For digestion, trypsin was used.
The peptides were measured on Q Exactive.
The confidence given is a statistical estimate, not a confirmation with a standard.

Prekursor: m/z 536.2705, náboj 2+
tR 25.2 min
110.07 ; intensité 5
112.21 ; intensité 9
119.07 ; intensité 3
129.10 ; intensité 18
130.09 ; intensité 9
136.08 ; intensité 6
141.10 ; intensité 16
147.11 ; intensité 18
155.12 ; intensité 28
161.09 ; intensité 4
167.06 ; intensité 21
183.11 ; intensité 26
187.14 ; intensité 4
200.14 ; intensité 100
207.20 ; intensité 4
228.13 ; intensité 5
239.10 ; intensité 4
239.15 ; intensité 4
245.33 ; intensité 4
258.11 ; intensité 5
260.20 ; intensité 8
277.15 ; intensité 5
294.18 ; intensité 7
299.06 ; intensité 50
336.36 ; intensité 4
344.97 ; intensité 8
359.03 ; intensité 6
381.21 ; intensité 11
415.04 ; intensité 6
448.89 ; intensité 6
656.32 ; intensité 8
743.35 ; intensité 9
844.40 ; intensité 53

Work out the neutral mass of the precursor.
From (m/z − 1.00728) × 2 we get 1070.526 Da.

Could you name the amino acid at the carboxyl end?
It is lysine (K).

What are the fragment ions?
129.10 -> y1-H2O, 130.09 -> y1-NH3, 147.11 -> y1, 200.14 -> a2, 228.13 -> b2, 277.15 -> y2-NH3, 294.18 -> y2, 381.21 -> y3, 656.32 -> y6, 743.35 -> y7, 844.40 -> y8

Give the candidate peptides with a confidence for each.
NITSSTSSFK - 99%

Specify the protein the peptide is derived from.
M16 family peptidase (TPE_0403, S6A7Y6, Treponema pedis), residues 775 to 784.

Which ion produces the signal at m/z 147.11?
The ion at m/z 147.11 is y1, corresponding to the last residue (K), charge 1+.